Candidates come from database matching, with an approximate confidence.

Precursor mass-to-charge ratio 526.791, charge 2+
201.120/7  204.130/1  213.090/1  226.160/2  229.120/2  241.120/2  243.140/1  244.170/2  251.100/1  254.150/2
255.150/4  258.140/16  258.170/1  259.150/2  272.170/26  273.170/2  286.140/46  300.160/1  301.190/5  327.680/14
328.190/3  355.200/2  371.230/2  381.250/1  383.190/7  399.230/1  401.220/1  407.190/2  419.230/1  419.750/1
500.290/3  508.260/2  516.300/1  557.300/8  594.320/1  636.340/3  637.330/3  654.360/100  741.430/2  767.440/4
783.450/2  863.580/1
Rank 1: DGLIPGVEPR 0.99
Mods: none | Calculated mass: 1051.5662 Da | Backbone bonds with an ion: 6 of 9 | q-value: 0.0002 | Species: Rattus norvegicus | Observed mass: 1051.567 Da
Ion assignments: 272.170 [y2 +PR], 401.220 [y3 +E], 500.290 [y4 +V], 557.300 [y5 +G], 654.360 [y6 +P], 327.680 [y6++], 767.440 [y7 +I], 286.140 [b3 +DGL], 399.230 [b4 +I], 255.150 [y2-NH3], 636.340 [y6-H2O], 637.330 [y6-NH3], 258.140 [a3], 371.230 [a4], 229.120 [VE internal], 254.150 [PGV internal], 381.250 [GLIP internal], 383.190 [PGVE internal]

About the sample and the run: The material is from Rattus norvegicus. Primary rat hepatocyte proteins digested and analysed by LC-MS/MS on a Q Exactive HF-X to identify 3-OH-NBP-modified Cys, Lys and Ser sites. Proteolysis: trypsin. MS/MS acquired on Q Exactive HF-X.